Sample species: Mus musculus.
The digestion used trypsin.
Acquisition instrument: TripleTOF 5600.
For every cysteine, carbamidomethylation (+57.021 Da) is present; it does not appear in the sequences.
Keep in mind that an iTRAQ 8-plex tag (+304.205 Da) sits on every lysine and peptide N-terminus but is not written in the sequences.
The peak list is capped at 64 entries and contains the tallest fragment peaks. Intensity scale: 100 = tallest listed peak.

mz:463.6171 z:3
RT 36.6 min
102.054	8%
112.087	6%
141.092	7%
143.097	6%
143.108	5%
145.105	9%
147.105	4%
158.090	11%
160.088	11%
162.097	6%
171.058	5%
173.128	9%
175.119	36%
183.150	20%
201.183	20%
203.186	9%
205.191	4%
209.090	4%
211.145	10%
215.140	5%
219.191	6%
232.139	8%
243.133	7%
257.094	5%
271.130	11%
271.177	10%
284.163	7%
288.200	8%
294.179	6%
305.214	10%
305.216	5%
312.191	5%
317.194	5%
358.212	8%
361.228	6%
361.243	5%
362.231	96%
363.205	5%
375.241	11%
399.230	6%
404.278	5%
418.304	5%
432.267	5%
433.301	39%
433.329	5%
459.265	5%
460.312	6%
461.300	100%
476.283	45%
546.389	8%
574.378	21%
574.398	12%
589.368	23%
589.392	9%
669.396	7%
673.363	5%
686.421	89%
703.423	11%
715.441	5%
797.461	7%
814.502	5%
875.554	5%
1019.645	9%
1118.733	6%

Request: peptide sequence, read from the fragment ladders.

A precursor at m/z 463.6171 with charge 3+ means a neutral mass of 1387.829 Da.

We read the y series from the C-terminus, starting from water plus a proton (19.018):
y1 175.119: +156.101 = R
y2 288.200: +113.081 = L/I
y3 375.241: +87.041 = S
y4 476.283: +101.042 = T
y5 589.368: +113.085 = L/I
y6 686.421: +97.053 = P
MH+ exceeds the last y ion by 702.42, corresponding to an open gap

b series, reading in from the N-terminus, initial value a proton (1.007):
b1 362.231: +361.224 = G with the terminal +304.21
b2 461.300: +99.069 = V
b3 574.378: +113.078 = L/I
b4 703.423: +129.045 = E

The matched sequence, GVLEPLTSLR, has a theoretical mass of 1387.834 Da. The steps do not tell L from I, so the letters chosen there are not shown by the ladders.

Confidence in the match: 99%
Identified fragments: 102.05 is imm(E), 112.09 is imm(R-NH3), 158.09 is y1-NH3, 175.12 is y1, 183.15 is internal PL-CO, 211.15 is internal PL, 215.14 is internal LT, 243.13 is internal LE, 271.18 is y2-NH3, 288.20 is y2, 294.18 is internal PLT-H2O, 305.21 is whole tag, 312.19 is internal PLT, 358.21 is y3-NH3, 362.23 is b1, 375.24 is y3, 399.23 is y7-H2O++, 433.30 is a2, 459.27 is y4-NH3, 461.30 is b2, 476.28 is y4, 546.39 is a3, 574.38 is b3, 589.37 is y5, 669.40 is y6-NH3, 686.42 is y6, 703.42 is b4, 797.46 is y7-H2O